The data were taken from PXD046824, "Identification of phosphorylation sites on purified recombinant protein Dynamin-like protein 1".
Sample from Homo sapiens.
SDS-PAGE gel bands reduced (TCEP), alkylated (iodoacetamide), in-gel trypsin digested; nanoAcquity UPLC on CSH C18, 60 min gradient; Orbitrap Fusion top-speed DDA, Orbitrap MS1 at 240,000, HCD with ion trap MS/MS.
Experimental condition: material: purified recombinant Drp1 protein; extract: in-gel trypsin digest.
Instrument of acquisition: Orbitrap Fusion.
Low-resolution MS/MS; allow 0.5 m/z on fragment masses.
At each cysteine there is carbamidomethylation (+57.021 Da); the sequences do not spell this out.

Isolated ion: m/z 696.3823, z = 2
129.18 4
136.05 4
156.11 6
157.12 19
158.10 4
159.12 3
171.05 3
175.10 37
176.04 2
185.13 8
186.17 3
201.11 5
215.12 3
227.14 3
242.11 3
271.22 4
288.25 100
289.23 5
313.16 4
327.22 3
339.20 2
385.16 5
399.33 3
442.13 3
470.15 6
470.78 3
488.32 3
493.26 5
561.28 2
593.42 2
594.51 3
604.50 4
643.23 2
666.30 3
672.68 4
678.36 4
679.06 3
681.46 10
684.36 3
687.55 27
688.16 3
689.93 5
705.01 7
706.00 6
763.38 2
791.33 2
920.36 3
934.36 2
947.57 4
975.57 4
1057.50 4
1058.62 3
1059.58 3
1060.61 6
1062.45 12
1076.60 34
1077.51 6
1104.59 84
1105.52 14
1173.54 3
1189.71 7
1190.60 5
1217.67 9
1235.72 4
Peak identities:
  129.18 a1
  157.12 y1-18
  175.10 y1
  271.22 y2-17
  288.25 y2
  385.16 b3
  687.55 p-18^2
  1076.60 a9
  1104.59 b9
  1105.52 b9 iso1
  1189.71 a10
  1217.67 b10
  1235.72 y10
What it could be:
#1 RDLM(ox)SKNSRLR - fairly confident, 85%
PTMs: oxidation on M4
Chemical formula: C55H102N22O18S
Monoisotopic mass: 1390.7463 Da
Precursor error: +2.7 ppm
Share of listed intensity explained: 63%
Cleavages seen: 4 of 10
Measured neutral mass: 1390.750 Da
Order not shown by the fragments: D2-L3, M4-R9